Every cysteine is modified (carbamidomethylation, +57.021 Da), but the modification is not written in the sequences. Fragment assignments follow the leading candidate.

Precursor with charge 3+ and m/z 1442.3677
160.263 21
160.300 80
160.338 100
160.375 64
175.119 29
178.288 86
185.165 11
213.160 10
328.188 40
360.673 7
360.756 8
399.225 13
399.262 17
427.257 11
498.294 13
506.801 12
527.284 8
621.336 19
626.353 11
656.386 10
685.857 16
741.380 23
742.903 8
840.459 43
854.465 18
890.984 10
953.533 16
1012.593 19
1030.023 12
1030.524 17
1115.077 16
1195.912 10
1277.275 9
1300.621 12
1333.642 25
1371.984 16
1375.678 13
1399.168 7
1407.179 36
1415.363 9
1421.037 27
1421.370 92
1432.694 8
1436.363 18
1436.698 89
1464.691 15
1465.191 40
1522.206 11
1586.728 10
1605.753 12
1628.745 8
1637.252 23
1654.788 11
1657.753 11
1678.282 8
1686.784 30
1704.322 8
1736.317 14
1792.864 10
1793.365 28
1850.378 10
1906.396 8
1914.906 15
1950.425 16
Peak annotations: y1 (175.12); y5 (656.39); y8 (1012.59); y8^2 (506.80); y11^2 (621.34); y12^2 (685.86); y15^2 (840.46); y16^2 (890.98); y18^2 (1030.02); y20^2 (1115.08); y25^2 (1407.18); y26^2 (1464.69); y27^2 (1522.21); y28^2 (1586.73); y29^2 (1637.25); y30^2 (1686.78); y31^2 (1736.32); y32^2 (1792.86); y33^2 (1850.38); b2 (213.16); b3 (328.19); b4 (427.26); b5 (498.29); b6 (626.35); b7 (741.38); b8 (854.47); b9 (953.53); y26-CH4SO^2 (1432.69); y29-NH3^2 (1628.75); y30-CH4SO^2 (1654.79); y30-NH3^2 (1678.28); y31-CH4SO^2 (1704.32); a2 (185.17); a4 (399.26); precursor-CH4SO^3 (1421.04); precursor-H2O^3 (1436.36); precursor-NH3^3 (1436.70); internal VIEG (399.23); y18^2 iso1 (1030.52); precursor-CH4SO^3 iso1 (1421.37); y26^2 iso1 (1465.19); y32^2 iso1 (1793.37)
Likeliest peptide: LVDVAQDLVVTEDDCGTHEGIMM[+15.9949]TPVIEGGDVKEPLRDR (prob. 50%); LVDVAQDLVVTEDDCGTHEGIM[+15.9949]MTPVIEGGDVKEPLRDR (prob. 50%)
Observed mass: 4324.081 Da

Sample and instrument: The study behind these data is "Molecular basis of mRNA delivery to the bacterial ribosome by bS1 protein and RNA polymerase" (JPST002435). The sample originates from Escherichia coli. Conditions of this sample: fraction: peptide SEC fraction 5. Protease: trypsin. Note that the data were acquired on Orbitrap Fusion Lumos with HCD fragmentation.